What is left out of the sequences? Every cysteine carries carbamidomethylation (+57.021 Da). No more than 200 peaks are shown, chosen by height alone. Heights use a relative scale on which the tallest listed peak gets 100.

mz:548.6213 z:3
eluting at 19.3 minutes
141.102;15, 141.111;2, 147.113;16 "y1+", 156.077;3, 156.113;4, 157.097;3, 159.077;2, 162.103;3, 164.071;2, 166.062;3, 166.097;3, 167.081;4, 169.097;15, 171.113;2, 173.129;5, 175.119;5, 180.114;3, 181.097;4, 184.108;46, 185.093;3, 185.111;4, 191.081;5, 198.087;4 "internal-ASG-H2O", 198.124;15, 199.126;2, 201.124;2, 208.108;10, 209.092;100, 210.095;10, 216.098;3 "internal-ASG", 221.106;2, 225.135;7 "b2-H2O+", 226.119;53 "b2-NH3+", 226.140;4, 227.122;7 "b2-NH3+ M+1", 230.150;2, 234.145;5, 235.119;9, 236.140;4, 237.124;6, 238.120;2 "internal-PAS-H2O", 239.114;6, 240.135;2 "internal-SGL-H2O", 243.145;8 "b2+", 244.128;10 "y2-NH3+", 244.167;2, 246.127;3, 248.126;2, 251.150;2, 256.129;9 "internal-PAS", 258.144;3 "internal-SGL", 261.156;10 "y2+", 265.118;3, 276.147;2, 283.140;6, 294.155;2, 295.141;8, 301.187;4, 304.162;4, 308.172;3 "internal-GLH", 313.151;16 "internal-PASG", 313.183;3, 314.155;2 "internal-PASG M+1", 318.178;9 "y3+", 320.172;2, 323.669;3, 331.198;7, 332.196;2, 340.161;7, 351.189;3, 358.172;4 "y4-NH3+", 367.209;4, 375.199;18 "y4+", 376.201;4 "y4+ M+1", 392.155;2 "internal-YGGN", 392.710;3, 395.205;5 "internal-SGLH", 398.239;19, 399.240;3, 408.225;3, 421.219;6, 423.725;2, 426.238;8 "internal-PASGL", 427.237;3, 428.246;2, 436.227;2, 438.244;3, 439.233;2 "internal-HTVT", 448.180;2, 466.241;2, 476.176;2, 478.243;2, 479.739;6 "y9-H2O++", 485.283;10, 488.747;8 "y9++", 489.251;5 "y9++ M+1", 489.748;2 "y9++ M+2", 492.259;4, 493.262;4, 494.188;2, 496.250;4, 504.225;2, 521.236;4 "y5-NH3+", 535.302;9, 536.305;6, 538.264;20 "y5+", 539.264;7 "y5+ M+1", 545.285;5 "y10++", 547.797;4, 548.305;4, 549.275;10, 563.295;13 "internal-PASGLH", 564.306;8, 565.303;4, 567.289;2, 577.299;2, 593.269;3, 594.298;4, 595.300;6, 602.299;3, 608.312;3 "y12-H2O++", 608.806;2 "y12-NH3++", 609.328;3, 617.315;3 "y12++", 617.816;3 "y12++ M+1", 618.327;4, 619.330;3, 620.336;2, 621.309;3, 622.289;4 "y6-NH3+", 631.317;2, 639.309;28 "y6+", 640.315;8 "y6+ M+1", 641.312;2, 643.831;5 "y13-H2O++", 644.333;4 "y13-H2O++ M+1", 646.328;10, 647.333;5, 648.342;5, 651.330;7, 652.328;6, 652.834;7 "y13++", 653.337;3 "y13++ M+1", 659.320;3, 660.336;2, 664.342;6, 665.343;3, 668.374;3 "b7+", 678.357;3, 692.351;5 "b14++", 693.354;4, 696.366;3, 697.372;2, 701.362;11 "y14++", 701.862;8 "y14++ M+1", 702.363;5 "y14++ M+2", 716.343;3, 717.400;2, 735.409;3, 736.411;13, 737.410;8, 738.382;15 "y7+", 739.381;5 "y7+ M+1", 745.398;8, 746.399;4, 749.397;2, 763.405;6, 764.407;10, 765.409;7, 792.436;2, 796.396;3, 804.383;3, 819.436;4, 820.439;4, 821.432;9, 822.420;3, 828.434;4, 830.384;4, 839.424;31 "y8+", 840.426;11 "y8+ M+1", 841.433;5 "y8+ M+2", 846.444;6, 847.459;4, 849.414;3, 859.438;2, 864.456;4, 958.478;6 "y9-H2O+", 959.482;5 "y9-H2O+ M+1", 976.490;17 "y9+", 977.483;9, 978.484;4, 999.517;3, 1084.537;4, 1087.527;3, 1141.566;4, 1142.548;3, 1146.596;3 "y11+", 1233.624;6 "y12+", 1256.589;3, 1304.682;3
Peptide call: NKPASGLHTVTYGGNK 0.99
Calculated monoisotopic mass: 1642.8427 Da
Precursor mass error: -0.4 ppm
Matched intensity: 39%
Protein: Ribosomal eL28/Mak16 domain-containing protein (MMYC01_208763, A0A175VNZ2)
Precursor neutral mass: 1642.842 Da
Cleavage: one end was not made by the enzyme
Order not shown by the fragments: N1-K2

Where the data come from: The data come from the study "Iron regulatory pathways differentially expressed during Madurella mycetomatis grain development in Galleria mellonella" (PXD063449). The analysed material came from Madurella mycetomatis. The sample: strain: MM55; material: mycelia; treatment: iron limitation; time: 7 days; medium: iron-deplete yeast nitrogen base with glucose and glutamine, pH 6.5; extract: SDS lysate, FASP tryptic digest. The protease here was trypsin. MS2 spectra: HCD, acquired on Q Exactive.